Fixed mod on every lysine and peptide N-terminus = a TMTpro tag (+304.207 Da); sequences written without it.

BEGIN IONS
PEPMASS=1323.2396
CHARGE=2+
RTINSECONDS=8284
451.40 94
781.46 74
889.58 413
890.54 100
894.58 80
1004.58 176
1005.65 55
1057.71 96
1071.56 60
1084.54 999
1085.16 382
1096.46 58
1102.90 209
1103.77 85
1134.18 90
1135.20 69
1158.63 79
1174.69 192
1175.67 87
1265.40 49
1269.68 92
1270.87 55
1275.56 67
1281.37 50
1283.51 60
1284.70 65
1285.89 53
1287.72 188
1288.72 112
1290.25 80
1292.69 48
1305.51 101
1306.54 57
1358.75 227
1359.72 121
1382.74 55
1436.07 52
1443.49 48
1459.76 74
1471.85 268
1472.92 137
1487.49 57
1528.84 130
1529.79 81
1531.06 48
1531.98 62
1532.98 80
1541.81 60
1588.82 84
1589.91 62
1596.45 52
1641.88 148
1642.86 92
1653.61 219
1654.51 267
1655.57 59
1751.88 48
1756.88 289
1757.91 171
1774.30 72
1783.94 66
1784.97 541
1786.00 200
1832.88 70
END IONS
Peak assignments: y_1 451.40, y_5 889.58, y_6 1004.58, y_8 1174.69, y_12 1588.82, y_13 1751.88, b_4 781.46, b_5 894.58, b_6 1057.71, b_7 1158.63, b_10 1471.85, b_11 1528.84, b_12 1641.88, b_13 1756.88, b_8-H2O 1269.68, b_8 or y_9 1287.72, b_9 or y_10 1358.75, y_5 isotope 890.54, y_6 isotope 1005.65, y_8 isotope 1175.67, b_8-H2O isotope 1270.87, b_10 isotope 1472.92, b_11 isotope 1529.79, y_12 isotope 1589.91, b_12 isotope 1642.86, b_13 isotope 1757.91
Best hit: LAYELYTEALGIDPNNIK
Est. probability: 0.99
Close rivals: none
Chemical formula: C109[13C]14H195N23[15N]4O36
Bonds covered: 9 of 17
Source protein: DnaJ homolog subfamily C member 7 (DNAJC7, Q99615)
Protein positions: 274-291
Neutral mass: 2644.465 Da
Residues the ladder does not order: L1-E4, E8-L10, P14-I17

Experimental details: Sample organism: Homo sapiens. Experimental condition: strain: HEK293T; material: cultured cells; extract: AHA-labelled newly synthesized proteins, streptavidin enrichment. Enzymatic digestion was performed using trypsin. MS/MS on Orbitrap Fusion Lumos, fragmentation by CID. Low-resolution MS/MS; allow 0.5 m/z on fragment masses.